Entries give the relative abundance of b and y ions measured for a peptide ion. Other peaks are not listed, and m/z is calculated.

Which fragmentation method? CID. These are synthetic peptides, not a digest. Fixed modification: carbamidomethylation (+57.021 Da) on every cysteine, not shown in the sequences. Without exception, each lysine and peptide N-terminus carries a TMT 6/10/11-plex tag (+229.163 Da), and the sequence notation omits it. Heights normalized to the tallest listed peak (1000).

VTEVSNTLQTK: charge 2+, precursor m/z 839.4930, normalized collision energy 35
329.239 / 380 "b1"
376.276 / 340 "y1"
430.286 / 220 "b2"
477.323 / 520 "y2"
559.329 / 1000 "b3"
560.332 / 250 "y8^2"
605.382 / 500 "y3"
624.854 / 30 "y9^2"
658.397 / 710 "b4"
718.466 / 390 "y4"
745.429 / 290 "b5"
819.514 / 270 "y5"
859.472 / 210 "b6"
933.557 / 320 "y6"
960.520 / 300 "b7"
1020.589 / 940 "y7"
1073.604 / 250 "b8"
1119.657 / 530 "y8"
1201.663 / 360 "b9"
1248.700 / 210 "y9"
1302.710 / 140 "b10"
1349.747 / 720 "y10"

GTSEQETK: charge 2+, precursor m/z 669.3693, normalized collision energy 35
287.192 / 110 "b1"
376.276 / 430 "y1"
388.239 / 140 "b2"
432.237 / 10 "y5^2"
475.271 / 170 "b3"
477.323 / 1000 "y2"
604.314 / 610 "b4"
606.366 / 310 "y3"
732.373 / 350 "b5"
734.425 / 620 "y4"
861.415 / 800 "b6"
863.467 / 240 "y5"
950.499 / 350 "y6"
962.463 / 360 "b7"
1051.547 / 170 "y7"

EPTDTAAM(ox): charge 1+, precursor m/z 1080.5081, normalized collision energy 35
359.213 / 130 "b1"
557.313 / 130 "b3"
672.340 / 1000 "b4"
722.303 / 260 "y7"
773.388 / 230 "b5"
844.425 / 400 "b6"
915.462 / 790 "b7"